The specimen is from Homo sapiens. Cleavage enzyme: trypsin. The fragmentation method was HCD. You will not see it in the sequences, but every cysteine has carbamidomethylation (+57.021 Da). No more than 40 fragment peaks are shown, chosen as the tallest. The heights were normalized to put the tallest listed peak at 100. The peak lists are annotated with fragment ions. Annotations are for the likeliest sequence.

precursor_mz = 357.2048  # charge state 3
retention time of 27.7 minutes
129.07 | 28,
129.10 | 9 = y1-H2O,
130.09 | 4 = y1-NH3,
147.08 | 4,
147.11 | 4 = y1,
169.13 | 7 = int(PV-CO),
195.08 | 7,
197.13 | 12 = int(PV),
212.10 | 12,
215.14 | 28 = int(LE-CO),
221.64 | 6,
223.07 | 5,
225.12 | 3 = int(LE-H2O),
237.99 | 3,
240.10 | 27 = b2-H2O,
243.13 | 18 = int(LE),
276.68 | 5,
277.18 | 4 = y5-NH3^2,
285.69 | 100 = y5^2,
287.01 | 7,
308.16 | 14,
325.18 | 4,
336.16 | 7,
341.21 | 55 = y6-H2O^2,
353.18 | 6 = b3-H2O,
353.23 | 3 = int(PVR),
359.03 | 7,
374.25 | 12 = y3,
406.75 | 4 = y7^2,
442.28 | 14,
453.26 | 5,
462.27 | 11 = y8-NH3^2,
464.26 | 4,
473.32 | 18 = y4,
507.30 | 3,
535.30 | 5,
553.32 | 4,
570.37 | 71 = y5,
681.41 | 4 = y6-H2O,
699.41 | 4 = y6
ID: EQLEPVRAK
Match confidence: 0.99
Modified residues: none
Calculated monoisotopic mass: 1068.5928 Da
Error: -0.2 ppm
Taxon: Homo sapiens
Measured neutral mass: 1068.593 Da
Residues the ladder does not order: E1-Q2, R7-A8